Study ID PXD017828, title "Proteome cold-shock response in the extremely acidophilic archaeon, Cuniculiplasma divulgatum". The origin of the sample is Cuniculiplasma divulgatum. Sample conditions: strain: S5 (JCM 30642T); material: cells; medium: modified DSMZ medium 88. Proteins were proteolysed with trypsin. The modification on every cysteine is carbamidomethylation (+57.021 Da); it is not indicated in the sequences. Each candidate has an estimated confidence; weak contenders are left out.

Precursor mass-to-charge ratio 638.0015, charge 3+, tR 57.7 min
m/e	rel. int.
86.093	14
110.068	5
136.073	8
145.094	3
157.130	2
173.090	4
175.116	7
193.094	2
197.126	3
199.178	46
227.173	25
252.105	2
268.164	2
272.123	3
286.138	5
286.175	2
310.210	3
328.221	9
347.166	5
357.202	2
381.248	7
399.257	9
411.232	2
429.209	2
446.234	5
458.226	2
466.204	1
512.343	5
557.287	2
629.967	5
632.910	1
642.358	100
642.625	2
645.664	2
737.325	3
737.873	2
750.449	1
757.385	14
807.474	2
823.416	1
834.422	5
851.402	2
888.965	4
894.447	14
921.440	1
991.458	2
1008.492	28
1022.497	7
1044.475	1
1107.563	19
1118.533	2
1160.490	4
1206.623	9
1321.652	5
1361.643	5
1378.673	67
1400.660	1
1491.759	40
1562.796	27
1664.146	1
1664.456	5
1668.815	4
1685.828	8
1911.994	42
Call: LITAIGDVVNHDPVVGDR plus a sodium ion in place of a proton (+21.982 Da), site not determined
Est. probability: 0.90
From protein: Glycogen phosphorylase, muscle form (PYGM, P00489)
Protein positions: 623-640
Protein's organism: Oryctolagus cuniculus
Assigned peaks: {"y1": 175.12, "y3": 347.17, "y4": 446.23, "y6": 642.36, "y7": 757.39, "y8": 894.45, "y9": 1008.49, "y10": 1107.56, "y11": 1206.62, "y13": 1400.66, "y16": 1685.83, "b2": 227.17, "b3": 328.22, "b4": 399.26, "b5": 512.34, "y4-NH3": 429.21, "y9-NH3": 991.46, "y16-NH3": 1668.82, "y16-H2O²⁺": 834.42, "b3-H2O": 310.21, "b4-H2O": 381.25, "a2": 199.18, "parent": 1911.99, "ITA-H2O internal": 268.16, "VGD internal": 272.12, "ITA internal": 286.18, "VNHD internal": 466.20}